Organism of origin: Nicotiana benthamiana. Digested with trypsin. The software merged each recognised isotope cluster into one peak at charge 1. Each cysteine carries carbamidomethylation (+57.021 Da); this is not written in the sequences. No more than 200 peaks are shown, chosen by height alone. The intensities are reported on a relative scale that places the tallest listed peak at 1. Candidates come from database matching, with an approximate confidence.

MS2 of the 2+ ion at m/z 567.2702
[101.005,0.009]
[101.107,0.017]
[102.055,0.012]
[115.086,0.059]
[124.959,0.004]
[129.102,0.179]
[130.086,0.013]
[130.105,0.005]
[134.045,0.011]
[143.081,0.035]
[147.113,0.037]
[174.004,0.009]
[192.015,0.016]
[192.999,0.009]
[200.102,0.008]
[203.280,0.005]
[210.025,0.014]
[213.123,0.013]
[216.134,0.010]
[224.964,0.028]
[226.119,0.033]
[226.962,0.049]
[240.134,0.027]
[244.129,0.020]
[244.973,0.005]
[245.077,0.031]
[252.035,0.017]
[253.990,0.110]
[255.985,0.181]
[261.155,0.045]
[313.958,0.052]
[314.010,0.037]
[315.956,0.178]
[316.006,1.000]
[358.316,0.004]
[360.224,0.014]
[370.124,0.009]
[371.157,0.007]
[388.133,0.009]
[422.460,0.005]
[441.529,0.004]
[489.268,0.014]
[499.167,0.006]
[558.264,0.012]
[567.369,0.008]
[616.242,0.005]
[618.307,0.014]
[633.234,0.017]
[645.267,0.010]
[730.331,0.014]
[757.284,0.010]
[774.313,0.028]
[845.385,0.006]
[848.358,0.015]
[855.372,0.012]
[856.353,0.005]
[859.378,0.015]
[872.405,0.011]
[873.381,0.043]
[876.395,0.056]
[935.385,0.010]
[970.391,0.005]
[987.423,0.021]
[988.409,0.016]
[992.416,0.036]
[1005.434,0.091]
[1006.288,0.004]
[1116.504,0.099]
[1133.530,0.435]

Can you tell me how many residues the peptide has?
Residue count: 9.

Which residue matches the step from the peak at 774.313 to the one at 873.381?
Gap 99.068: valine (V), residue mass 99.068.

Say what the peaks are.
a1 (101.107) | immonium E (102.055) | y1-H2O (129.102) | y1-NH3 (130.086) | y1-H2O isotope (130.105) | y1 (147.113) | b2-H2O (240.134) | y2-NH3 (244.129) | y2 (261.155) | y3 (360.224) | y4 (489.268) | precursor-H2O 2+ (558.264) | y5 (618.307) | b5 (645.267) | y6-NH3 (730.331) | b6-NH3 (757.284) | b6 (774.313) | a7 (845.385) | b7-H2O (855.372) | b7-NH3 (856.353) | b7 (873.381) | y7 (876.395) | b8-NH3 (970.391) | b8 (987.423) | y8-NH3 (988.409) | y8 (1005.434) | precursor (1133.530)

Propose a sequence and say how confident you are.
KEEEEEVNK
Probability: 99%